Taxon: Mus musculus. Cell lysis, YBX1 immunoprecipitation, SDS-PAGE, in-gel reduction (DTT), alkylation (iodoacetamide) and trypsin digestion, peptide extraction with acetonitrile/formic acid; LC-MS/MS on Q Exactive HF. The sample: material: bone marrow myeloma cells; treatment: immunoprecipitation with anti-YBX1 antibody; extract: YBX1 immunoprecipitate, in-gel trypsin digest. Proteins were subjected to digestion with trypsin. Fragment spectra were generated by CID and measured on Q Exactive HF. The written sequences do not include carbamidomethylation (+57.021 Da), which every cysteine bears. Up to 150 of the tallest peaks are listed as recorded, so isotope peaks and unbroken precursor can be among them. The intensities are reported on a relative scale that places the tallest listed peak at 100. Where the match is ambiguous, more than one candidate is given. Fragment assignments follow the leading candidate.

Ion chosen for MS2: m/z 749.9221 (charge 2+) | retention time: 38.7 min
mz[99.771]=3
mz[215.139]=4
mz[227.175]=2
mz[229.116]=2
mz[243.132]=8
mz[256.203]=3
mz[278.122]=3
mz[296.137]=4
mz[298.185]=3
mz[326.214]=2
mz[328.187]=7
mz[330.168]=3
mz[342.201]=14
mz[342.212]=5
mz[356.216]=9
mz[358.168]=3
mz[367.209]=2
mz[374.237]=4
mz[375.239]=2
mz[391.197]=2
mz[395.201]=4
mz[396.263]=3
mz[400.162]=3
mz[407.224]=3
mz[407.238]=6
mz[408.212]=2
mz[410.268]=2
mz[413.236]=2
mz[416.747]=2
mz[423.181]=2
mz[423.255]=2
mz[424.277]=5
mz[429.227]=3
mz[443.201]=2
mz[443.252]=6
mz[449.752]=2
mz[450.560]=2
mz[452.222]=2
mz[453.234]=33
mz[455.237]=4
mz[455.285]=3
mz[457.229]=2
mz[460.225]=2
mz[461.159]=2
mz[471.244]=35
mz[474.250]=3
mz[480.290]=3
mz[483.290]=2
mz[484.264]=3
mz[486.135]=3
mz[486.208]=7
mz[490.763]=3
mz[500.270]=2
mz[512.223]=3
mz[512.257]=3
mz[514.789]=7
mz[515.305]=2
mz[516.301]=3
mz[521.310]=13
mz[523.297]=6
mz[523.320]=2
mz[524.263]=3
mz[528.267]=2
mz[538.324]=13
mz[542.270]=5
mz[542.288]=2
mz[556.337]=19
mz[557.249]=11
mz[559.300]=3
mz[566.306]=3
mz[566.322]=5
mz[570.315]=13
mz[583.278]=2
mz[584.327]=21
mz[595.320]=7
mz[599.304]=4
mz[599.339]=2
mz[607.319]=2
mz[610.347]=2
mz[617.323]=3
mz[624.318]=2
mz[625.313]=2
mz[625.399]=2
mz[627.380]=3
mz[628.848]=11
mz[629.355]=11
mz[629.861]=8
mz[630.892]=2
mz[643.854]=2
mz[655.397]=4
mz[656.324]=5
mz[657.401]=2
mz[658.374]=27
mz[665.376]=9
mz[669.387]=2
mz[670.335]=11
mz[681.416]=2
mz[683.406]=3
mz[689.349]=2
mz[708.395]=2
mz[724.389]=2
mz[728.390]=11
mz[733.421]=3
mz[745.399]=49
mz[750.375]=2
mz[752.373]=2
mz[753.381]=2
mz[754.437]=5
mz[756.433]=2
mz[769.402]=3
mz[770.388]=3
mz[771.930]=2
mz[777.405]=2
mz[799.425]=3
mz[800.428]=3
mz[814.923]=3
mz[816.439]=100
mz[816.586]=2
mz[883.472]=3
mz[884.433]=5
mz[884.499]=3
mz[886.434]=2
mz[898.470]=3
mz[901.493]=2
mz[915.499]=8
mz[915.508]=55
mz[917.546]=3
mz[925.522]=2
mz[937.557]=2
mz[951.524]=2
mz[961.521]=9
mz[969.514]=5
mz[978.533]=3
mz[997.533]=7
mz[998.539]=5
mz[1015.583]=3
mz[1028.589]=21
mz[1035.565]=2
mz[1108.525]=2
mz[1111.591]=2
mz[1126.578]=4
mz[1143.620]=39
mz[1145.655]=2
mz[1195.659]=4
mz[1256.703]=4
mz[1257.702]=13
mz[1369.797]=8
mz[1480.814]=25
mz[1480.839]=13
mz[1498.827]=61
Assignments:
816.439	y7
1498.827	prec
915.508	y8
745.399	y6
1143.620	y10
471.244	b4
453.234	b4-H2O
658.374	y5
584.327	b5
1028.589	y9
556.337	a5
342.201	internal-LLD
521.310	y4
628.848	y11++
629.355	y11++ isotope
665.376	b6-H2O
356.216	b3
243.132	b2
629.861	y11++ 2nd isotope
1369.797	y12
328.187	internal-DLV
486.208	internal-SHFN
514.789	y9++
443.252	a4
566.322	b5-H2O
754.437	b7
296.137	internal-ASH
1126.578	y10-NH3
215.139	a2
1256.703	y11
374.237	y3
455.285	internal-LLDL
799.425	y7-NH3
978.533	b9
683.406	b6
800.428	y7-NH3 isotope
898.470	y8-NH3
227.175	internal-LL
375.239	y3 isotope
449.752	y8-NH3++
Suggested sequence: ELLDLVASHFNLK (99%)
Chemical formula: C69H111N17O20 | Precursor mass error: +7.0 ppm | Explained intensity: 61% | Bond coverage: 10 of 12 | Measured neutral mass: 1497.830 Da | Order taken from the database: N11-K13